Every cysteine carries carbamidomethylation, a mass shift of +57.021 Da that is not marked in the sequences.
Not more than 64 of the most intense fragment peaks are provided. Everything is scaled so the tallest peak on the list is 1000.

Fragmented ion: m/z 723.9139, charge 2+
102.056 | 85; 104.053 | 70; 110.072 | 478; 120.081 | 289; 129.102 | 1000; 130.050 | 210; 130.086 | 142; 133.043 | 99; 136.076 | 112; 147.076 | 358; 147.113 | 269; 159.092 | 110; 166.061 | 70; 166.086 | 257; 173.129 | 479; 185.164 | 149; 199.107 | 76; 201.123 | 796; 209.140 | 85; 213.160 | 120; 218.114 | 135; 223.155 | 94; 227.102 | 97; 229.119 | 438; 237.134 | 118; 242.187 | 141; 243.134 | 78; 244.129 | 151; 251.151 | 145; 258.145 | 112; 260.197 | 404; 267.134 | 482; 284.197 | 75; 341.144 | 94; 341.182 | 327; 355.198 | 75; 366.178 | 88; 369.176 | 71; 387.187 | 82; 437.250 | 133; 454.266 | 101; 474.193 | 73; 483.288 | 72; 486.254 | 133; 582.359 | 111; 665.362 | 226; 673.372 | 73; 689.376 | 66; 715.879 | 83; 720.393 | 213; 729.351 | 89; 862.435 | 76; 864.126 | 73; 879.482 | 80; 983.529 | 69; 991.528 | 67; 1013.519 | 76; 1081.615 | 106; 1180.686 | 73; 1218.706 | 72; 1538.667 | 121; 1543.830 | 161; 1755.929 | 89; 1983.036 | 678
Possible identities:
1) VETGVLKPGTVVTF (99%)
Modified residues: none
Elemental formula: C67H111N15O20
Neutral mass: 1445.813 Da
Peptide ends: one end was not made by the enzyme
Residues whose order the peaks leave open: V1-E2, T3-G4, L6-K7, P8-V11
Assignments:
166.086	y(1)
267.134	y(2)
720.393	y(7)
1218.706	y(12)
229.119	b(2)
387.187	b(4)
486.254	b(5)
1081.615	b(11)
1180.686	b(12)
369.176	b(4)-H2O
201.123	a(2)
258.145	int(TGV)
355.198	int(PGTV)
454.266	int(PGTVV)
102.056	imm(E)
120.081	imm(F)

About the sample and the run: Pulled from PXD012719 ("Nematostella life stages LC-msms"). Source species: Nematostella vectensis. The proteins were cleaved with trypsin. Run on Q Exactive. Processing: isotope clusters collapsed and converted to charge 1; other peaks left as measured.